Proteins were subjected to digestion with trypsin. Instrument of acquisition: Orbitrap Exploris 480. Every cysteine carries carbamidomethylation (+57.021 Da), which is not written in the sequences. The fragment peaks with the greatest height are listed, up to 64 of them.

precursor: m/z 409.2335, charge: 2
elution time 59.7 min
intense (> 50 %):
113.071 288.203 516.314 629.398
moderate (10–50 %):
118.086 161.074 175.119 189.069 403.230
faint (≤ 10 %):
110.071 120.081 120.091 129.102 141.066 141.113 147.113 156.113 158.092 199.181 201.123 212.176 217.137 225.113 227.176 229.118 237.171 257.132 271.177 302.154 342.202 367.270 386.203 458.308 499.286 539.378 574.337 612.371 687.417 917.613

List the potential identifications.
GMILDLR (confidence 0.95)

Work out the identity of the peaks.
158.09 is y1-NH3; 161.07 is a2; 175.12 is y1; 189.07 is b2; 199.18 is internal-IL-CO; 201.12 is internal-LD-CO; 227.18 is internal-IL; 229.12 is internal-LD; 271.18 is y2-NH3; 288.20 is y2; 302.15 is b3; 342.20 is internal-ILD; 386.20 is y3-NH3; 403.23 is y3; 499.29 is y4-NH3; 516.31 is y4; 612.37 is y5-NH3; 629.40 is y5

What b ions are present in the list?
b2 and b3.

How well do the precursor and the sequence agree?
Calculated m/z 409.2337 implies an error of -0.4 ppm.